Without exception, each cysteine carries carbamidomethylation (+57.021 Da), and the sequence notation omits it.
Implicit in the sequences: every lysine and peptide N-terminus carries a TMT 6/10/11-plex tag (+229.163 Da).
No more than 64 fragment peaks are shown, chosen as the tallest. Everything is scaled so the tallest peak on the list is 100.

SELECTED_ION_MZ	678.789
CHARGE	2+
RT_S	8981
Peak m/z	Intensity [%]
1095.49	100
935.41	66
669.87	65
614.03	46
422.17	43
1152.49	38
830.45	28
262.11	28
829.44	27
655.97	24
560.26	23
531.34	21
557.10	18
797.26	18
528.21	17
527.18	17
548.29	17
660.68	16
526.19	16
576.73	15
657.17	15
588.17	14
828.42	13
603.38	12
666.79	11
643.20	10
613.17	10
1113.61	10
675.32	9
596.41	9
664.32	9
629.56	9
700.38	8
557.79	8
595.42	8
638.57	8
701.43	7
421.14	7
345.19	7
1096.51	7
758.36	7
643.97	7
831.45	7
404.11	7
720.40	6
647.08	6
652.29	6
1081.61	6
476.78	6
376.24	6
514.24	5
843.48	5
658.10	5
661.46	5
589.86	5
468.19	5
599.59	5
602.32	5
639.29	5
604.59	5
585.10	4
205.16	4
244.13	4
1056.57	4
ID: DSQDPYCGW
Estimated probability: 99%
Elemental formula: C56[13C]4H82N13[15N]O20S
Share of listed intensity explained: 43%
Backbone bonds with an ion: 7 of 8
Measured neutral mass: 1355.563 Da
Order not fixed by the main ion series: S2-Q3
Peaks accounted for: 205.16 = y1; 262.11 = y2; 422.17 = y3; 585.10 = y4; 797.26 = y6; 345.19 = b1; 560.26 = b3; 675.32 = b4; 935.41 = b6; 1095.49 = b7; 1152.49 = b8; 244.13 = y2-H2O; 669.87 = precursor-H2O++; 1096.51 = b7 13C

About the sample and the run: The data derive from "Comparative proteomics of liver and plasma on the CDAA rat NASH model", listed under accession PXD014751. Sample organism: Rattus norvegicus. Sample conditions: strain: Han Wistar (RjHan:WI); time: 12 weeks on diet; diet: CDAA and CSAA animals mixed in one TMT plex. Proteolytic enzyme: trypsin. Acquisition details: instrument Orbitrap Fusion Lumos, fragmentation CID. Fragment masses are of low resolution, good to about 0.5 m/z.